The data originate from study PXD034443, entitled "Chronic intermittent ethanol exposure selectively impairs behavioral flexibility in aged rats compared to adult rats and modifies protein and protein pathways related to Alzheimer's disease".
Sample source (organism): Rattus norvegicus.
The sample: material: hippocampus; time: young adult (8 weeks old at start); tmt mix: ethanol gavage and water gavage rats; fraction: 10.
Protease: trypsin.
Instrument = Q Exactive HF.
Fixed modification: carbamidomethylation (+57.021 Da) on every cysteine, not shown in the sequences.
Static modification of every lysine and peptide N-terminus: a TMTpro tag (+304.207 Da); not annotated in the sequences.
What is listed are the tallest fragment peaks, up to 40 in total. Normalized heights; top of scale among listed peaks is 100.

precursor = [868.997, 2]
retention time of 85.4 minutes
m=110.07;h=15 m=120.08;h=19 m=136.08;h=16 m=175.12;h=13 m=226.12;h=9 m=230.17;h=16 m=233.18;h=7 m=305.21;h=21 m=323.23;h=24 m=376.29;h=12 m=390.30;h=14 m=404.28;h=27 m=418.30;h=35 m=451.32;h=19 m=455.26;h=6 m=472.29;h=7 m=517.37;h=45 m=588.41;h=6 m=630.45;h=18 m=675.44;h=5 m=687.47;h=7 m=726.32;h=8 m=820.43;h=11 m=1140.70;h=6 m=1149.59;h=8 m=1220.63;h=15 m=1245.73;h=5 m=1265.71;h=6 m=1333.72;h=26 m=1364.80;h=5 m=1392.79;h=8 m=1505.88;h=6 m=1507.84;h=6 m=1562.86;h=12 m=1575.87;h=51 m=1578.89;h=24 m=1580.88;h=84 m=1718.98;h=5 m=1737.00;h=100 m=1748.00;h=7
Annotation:
136.08  immonium Y
175.12  y1
305.21  intact tag
376.29  a1
404.28  b1
455.26  y4-NH3
472.29  y4
517.37  b2
588.41  b3
675.44  b4
820.43  y7
1149.59  y10
1220.63  y11
1265.71  b9
1333.72  y12
1737.00  prec
Call: VIASLENYAPLSR (0.99)
Cleavages seen: 7 of 12
Protein: Cytochrome b-c1 complex subunit 2, mitochondrial (Uqcrc2, P32551)
Location: 47-59
Taxon: Rattus norvegicus
Order taken from the database: L5-E6, N7-A9, P10-S12